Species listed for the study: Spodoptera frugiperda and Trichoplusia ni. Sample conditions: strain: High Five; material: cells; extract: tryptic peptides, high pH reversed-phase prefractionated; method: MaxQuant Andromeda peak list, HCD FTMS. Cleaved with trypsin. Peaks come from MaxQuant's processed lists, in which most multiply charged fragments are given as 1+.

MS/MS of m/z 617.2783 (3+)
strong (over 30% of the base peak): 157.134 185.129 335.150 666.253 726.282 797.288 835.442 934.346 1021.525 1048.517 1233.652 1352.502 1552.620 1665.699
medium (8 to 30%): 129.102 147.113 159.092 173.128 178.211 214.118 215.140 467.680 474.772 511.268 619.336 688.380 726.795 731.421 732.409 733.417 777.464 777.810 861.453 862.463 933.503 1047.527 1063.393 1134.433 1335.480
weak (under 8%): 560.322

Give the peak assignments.
y2 +C[+57.0215]R (335.15), y5 +SED (666.25), y6 +M (797.29), y7 +H (934.35), y7++ (467.68), y8 +E (1063.39), y9 +A (1134.43), y10 +W[+31.9898] (1352.50), y11++ +V (726.28), y12 +T (1552.62), y13 +L (1665.70), b2 +AL (185.13), y10-NH3 (1335.48), a2 (157.13), LT internal (215.14), imm(W) (159.09)

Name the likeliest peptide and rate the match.
1. ALLTVW[+31.9898]AEHMSEDC[+57.0215]R (confidence 0.90)